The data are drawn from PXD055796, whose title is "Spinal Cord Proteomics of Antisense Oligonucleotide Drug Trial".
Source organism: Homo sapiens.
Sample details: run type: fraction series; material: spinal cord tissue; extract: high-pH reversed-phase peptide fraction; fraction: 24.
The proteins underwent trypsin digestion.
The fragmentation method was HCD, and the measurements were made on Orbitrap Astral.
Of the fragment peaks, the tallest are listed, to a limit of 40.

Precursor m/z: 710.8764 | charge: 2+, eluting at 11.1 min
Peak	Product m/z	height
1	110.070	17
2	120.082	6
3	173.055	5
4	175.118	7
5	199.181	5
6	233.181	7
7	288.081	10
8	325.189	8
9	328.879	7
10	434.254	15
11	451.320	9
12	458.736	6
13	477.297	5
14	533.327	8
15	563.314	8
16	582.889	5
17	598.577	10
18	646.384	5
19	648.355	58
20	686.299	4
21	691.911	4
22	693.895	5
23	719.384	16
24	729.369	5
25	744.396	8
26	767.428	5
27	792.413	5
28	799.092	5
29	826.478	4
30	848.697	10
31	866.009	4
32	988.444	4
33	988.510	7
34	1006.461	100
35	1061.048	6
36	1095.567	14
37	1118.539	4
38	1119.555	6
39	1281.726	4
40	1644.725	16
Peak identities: 434.254 = b1 +[+304.2071]-E; 533.327 = b2 +V; 648.355 = b3 +D; 719.384 = b4 +A; 1006.461 = b7 +DGD; 1119.555 = b8 +L; 988.444 = b7-H2O; 173.055 = internal-DG; 288.081 = internal-DGD
Peptide call: [+304.2071]-EVDADGDLIAV [0.99]
Formula: C55[13C]7H102N12[15N]2O23
Monoisotopic mass: 1419.7418 Da
Mass error: -2.5 ppm
Bonds covered: 6 of 10
From protein: Gasdermin-E (GSDME, O60443)
Species: Homo sapiens